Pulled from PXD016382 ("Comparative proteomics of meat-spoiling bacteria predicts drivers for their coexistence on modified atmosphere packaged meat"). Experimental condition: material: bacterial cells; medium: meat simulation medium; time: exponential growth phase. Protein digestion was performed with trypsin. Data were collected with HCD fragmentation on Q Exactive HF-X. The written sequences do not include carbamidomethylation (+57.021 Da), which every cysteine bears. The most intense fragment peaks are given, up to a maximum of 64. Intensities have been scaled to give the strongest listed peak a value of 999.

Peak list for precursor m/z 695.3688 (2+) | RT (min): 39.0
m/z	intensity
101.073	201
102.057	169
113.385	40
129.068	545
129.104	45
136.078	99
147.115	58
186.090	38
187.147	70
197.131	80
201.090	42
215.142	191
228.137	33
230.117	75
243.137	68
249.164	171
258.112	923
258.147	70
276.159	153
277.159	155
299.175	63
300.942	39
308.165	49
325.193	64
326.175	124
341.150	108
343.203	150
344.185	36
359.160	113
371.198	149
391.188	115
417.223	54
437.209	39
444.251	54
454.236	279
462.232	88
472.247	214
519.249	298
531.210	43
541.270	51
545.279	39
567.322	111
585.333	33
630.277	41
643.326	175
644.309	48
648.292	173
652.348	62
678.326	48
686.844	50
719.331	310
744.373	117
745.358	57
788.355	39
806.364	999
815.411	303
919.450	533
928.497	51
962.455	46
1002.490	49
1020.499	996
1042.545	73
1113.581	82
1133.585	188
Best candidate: YLANIATPENQR - 0.90
Modifications: none
Elemental formula: C60H96N18O20
Precursor mass error: +13.1 ppm
Intensity explained: 17%
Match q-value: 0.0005
From protein: Na+/H+ antiporter (nhaK, A0A1D2LCE9)
Position in protein: 594-605
Species: Brochothrix thermosphacta
Precursor neutral mass: 1388.723 Da
Annotated peaks: {"Q immonium": 101.073, "E immonium": 102.057, "Y immonium": 136.078, "a(2)": 249.164, "b(2)": 277.159, "y(3)": 417.223, "y(5)": 643.326, "y(6)": 744.373, "y(7)": 815.411, "y(8)": 928.497, "y(9)": 1042.545, "y(10)": 1113.581}
Looks chimeric with: GAEITISAEGADEK [z=2] - b(2) 129.068, y(1) 147.115, b(3) 258.112, y(2) 276.159, b(4) 371.198, y(3) 391.188, b(5) 472.247, y(5) 519.249, b(6) 585.333, y(6) 648.292, y(7) 719.331, y(8) 806.364, y(9) 919.450, y(10) 1020.499, y(11) 1133.585